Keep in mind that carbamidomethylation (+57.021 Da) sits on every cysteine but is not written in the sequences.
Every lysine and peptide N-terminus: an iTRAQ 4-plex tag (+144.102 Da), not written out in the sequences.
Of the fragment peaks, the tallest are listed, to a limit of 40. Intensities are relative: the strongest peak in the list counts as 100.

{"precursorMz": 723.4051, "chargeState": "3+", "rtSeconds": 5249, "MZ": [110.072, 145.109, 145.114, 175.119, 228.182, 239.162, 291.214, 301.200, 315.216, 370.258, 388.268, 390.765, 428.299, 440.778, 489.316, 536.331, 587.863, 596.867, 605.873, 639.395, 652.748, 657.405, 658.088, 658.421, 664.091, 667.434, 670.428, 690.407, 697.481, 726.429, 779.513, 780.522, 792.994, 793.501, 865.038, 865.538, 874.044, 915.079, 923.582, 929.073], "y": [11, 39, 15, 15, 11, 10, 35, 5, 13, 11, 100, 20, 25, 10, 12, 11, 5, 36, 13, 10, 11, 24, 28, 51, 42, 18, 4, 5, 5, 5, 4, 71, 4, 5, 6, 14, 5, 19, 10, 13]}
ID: VAIIRT[Phospho]PPKS[Phospho]PATPK
How sure: highly likely, 95%
Next best: -
Chemical formula: C84[13C]9H164N23[15N]3O28P2
Matched intensity: 54%
Backbone bonds with an ion: 7 of 14
Protein match: Microtubule-associated protein 2 (Map2, P20357)
Position in protein: 1645-1659
Measured neutral mass: 2167.193 Da
Annotation: 145.109 cleaved tag; 291.214 y1; 315.216 b2; 370.258 y2-H2O; 388.268 y2; 390.765 b6-H3PO4²⁺; 428.299 b3; 489.316 y3; 596.867 y9-H3PO4²⁺; 639.395 y5-H2O; 657.405 y5; 697.481 b5; 726.429 y6-H3PO4; 780.522 b6-H3PO4

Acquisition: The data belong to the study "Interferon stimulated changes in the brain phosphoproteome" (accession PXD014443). The sample was obtained from Mus musculus. Conditions of this sample: material: primary astrocytes; extract: singly phosphorylated peptides; fraction: 2. Cleavage enzyme: trypsin. Source instrument: Q Exactive.